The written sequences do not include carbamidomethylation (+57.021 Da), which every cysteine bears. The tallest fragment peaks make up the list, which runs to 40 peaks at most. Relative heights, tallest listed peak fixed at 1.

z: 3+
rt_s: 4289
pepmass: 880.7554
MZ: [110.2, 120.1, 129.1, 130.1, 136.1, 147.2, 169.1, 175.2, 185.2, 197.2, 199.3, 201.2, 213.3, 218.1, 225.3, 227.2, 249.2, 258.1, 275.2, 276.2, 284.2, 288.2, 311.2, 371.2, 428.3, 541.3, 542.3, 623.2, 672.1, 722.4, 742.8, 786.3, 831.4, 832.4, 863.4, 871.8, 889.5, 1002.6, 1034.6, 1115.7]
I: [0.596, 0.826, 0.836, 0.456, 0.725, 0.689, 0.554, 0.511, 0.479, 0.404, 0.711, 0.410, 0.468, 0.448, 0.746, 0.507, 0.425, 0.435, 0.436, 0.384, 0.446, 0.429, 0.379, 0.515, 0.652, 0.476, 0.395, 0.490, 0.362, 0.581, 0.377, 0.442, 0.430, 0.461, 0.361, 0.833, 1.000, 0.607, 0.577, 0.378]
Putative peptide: FM[+15.9949]QEAVPEGTGGM[+15.9949]SAIIGLDDASIAK, probability 90%
PTMs: oxidation on M2 and oxidation on M13; Chemical formula: C112H182N28O41S2; Monoisotopic mass: 2639.2459 Da; Precursor error: -0.6 ppm; Matched intensity: 30%; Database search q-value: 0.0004
Ions assigned:
| m/z | ion |
|---|---|
| 147.2 | y1 |
| 218.1 | y2 |
| 832.4 | y8 |
| 889.5 | y9 |
| 1002.6 | y10 |
| 1115.7 | y11 |
| 623.2 | b5 |
| 722.4 | b6 |
| 129.1 | y1-H2O |
| 120.1 | immonium F |

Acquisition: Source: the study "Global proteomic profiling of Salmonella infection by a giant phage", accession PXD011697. Derived from Salmonella phage SPN3US. The protease used was trypsin. The peptides were measured on Orbitrap Fusion Lumos. MS2 resolution: low (0.5 m/z tolerance).